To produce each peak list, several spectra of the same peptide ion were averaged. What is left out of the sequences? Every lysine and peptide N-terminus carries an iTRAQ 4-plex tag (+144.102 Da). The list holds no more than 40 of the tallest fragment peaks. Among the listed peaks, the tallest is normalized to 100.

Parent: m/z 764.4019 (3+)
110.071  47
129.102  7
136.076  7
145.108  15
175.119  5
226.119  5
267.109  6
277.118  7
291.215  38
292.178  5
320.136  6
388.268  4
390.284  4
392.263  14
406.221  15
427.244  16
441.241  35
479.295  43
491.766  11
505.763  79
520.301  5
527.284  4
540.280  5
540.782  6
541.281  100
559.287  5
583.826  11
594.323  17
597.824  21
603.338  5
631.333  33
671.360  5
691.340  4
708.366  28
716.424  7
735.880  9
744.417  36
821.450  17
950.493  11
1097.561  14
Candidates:
  FNPQLHEAIFEINDSTK, probability 99%
Molecular formula: C98[13C]6H159N25[15N]2O31
Monoisotopic mass: 2290.1837 Da
Order not shown by the fragments: P3-Q4
Matched peaks:
mz,ion
291.215,y1 +K
392.263,y2 +T
479.295,y3 +S
594.323,y4 +D
708.366,y5 +N
821.450,y6 +I
950.493,y7 +E
1097.561,y8 +F
292.178,b1 +F
406.221,b2 +N
631.333,b4 +PQ
744.417,b5 +L
441.241,b6^2 +H
505.763,b7^2 +E
541.281,b8^2 +A
597.824,b9^2 +I
671.360,b10^2 +F
735.880,b11^2 +E
691.340,y5-NH3
540.280,y8-H2O^2
603.338,a4
716.424,a5
226.119,internal PQ
267.109,internal HE
277.118,internal FE
110.071,Imm-H
145.108,intact tag
540.782,y8-H2O^2 13C

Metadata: The sample is from Plasmodium falciparum. Fragmentation used: HCD.